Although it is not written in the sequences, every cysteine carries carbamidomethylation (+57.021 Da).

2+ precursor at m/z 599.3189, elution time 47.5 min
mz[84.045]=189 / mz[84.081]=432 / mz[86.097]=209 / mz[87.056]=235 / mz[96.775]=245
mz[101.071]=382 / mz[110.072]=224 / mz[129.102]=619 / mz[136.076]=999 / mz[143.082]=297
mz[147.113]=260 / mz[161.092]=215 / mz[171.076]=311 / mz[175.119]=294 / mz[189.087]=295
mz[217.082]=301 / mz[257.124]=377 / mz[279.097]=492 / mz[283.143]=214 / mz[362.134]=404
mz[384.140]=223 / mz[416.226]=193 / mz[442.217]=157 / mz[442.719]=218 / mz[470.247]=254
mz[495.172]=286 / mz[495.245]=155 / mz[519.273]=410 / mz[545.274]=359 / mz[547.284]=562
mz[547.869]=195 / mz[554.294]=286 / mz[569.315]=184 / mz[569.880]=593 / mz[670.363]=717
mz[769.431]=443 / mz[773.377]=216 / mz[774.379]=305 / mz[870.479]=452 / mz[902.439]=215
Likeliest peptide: AANATVTVAHSR (99%)
Modified residues: none
Elemental formula: C49H84N18O17
Monoisotopic mass: 1196.6262 Da
Precursor neutral mass: 1196.623 Da
Stretches of unproven order: A9-S11
Fragment ions: 175.12: y1 +R; 470.25: y4 +AHS; 569.32: y5 +V; 670.36: y6 +T; 769.43: y7 +V; 870.48: y8 +T; 143.08: b2 +AA; 257.12: b3 +N; 519.27: y10-H2O++; 87.06: N immonium; 110.07: H immonium

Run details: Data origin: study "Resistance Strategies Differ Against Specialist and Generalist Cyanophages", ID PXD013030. Sample details: organism: Synechococcus; treatment: cyanophage infection. The sample was digested using trypsin. Recorded with HCD fragmentation (instrument: Q Exactive).